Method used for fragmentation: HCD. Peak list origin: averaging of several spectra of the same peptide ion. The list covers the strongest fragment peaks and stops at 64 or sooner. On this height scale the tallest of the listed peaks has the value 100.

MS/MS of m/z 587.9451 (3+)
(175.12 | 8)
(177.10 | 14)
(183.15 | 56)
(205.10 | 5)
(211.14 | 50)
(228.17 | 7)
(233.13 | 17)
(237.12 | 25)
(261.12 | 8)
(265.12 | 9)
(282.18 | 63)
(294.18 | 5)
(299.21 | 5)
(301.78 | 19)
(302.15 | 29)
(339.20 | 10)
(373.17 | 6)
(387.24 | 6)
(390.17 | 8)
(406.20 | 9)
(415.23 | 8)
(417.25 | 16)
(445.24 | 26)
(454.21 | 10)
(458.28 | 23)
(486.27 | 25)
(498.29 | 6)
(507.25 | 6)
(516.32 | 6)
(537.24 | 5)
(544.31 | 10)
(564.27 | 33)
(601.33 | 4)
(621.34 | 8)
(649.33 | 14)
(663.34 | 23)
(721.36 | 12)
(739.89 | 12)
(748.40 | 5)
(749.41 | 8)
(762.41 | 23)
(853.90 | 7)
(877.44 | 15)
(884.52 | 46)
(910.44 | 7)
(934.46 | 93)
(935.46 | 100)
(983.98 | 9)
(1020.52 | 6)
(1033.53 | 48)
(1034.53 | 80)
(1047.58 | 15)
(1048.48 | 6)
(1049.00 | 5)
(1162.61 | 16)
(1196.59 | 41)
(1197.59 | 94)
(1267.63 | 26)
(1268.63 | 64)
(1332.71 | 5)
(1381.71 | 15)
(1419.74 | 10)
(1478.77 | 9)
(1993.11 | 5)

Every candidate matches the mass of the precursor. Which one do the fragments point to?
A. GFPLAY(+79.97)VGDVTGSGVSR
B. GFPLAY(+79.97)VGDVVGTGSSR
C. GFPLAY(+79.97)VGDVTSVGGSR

B: GFPLAY(+79.97)VGDVVGTGSSR.

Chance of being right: 99%
Assignments: 935.46: y10 iso1, 934.46: y10, 282.18: int(PLA), 1033.53: y11, 564.27: y6, 302.15: b3, 486.27: b5, 762.41: y8, 663.34: y7, 458.28: a5, 877.44: y9, 177.10: a2, 406.20: y4, 175.12: y1, 415.23: b4, 507.25: y5, 387.24: a4, 205.10: b2